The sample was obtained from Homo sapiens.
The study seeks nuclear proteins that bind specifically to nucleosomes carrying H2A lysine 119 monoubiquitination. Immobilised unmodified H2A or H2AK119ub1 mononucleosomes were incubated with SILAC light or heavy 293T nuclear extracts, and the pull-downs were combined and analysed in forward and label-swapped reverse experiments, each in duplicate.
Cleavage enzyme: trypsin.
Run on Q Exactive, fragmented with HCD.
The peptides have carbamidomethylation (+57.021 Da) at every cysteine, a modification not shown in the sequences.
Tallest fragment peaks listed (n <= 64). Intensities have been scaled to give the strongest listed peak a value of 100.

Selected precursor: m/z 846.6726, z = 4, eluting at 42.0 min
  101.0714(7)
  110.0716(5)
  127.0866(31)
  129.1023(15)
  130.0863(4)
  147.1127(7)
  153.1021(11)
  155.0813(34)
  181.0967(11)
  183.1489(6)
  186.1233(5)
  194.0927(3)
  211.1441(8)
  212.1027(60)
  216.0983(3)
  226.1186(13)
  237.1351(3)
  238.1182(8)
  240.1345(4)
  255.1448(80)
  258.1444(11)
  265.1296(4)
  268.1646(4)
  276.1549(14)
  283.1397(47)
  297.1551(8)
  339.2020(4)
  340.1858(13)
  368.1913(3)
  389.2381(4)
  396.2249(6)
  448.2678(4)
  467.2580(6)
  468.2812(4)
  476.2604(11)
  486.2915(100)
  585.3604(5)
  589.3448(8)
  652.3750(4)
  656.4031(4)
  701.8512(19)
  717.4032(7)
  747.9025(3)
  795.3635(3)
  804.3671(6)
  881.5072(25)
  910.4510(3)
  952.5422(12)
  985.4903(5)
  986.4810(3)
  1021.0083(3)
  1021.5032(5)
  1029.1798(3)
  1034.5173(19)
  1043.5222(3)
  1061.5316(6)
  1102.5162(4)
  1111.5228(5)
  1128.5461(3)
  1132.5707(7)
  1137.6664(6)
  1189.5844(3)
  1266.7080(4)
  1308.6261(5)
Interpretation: GPGAPGLAHLQESQAGSDTDVEEGKAPQAVPLEK (almost certain, 99%)
Calculated monoisotopic mass: 3382.6641 Da
Precursor mass error: -0.8 ppm
Explained intensity: 82%
Precursor neutral mass: 3382.661 Da
Labelled peaks: 486.2915 is y4 | 255.1448 is a4 | 212.1027 is b3 | 283.1397 is b4 | 155.0813 is b2 | 127.0866 is a2 | 881.5072 is y8 | 1034.5173 is y30+++ | 129.1023 is y1-H2O | 276.1549 is y2 | 226.1186 is int(PQ) | 340.1858 is int(PLE) | 952.5422 is y9 | 258.1444 is y2-H2O | 476.2604 is int(PGLAH) | 589.3448 is int(PGLAHL) | 297.1551 is int(APQ) | 211.1441 is int(PL) | 101.0714 is Q immonium | 147.1127 is y1 | 396.2249 is int(PQAV) | 183.1489 is int(PL-CO) | 1137.6664 is y11 | 186.1233 is int(GK) | 585.3604 is y5 | 1021.5032 is y20++ M+1 | 110.0716 is H immonium | 985.4903 is y19++ | 468.2812 is y4-H2O | 389.2381 is y3 | 265.1296 is b4-H2O | 339.2020 is int(APGL) | 656.4031 is y6 | 130.0863 is y1-NH3 | 1266.7080 is y12 | 268.1646 is int(PGL) | 1021.0083 is y20++ | 216.0983 is int(SQ) | 194.0927 is b3-H2O | 1128.5461 is y22++ | 368.1913 is int(APQA)